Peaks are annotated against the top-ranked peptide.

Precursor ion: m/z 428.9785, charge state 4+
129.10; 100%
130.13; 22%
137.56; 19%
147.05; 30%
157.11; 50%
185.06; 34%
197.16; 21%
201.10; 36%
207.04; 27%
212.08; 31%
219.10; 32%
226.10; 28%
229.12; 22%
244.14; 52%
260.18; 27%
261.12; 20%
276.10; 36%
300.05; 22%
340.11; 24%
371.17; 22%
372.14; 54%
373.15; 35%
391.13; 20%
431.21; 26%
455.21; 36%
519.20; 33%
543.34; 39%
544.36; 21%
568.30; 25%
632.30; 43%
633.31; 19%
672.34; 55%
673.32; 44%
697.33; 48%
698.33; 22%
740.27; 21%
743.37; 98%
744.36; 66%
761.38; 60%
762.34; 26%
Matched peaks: 147.05 [y(1) +K], 244.14 [y(2) +P], 372.14 [y(3) +K], 519.20 [y(4) +M(+15.99)], 260.18 [y(4) 2+], 632.30 [y(5) +I], 761.38 [y(6) +E], 431.21 [y(7) 2+ +V], 129.10 [y(1)-H2O], 226.10 [y(2)-H2O], 371.17 [b(3)-H2O], 633.31 [y(5) M+1], 762.34 [y(6) M+1]
Peptide: IKFDDSFVEIM(+15.99)KPK
Match confidence: firm
Alternatives: none found
Modified residues: oxidation on M11
Error: -0.4 ppm
Explained intensity: 36%
Bonds covered: 7 of 13
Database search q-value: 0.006
Protein: Glucose-6-phosphate isomerase (pgi, Q10XI2)
Position in protein: 29-42
Protein's organism: Trichodesmium erythraeum

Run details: Source species: Trichodesmium erythraeum IMS101. Proteolysis was carried out with trypsin. The mass spectrometer used for acquisition was Orbitrap Fusion. Fragments were measured at unit resolution, so match them within 0.5 m/z.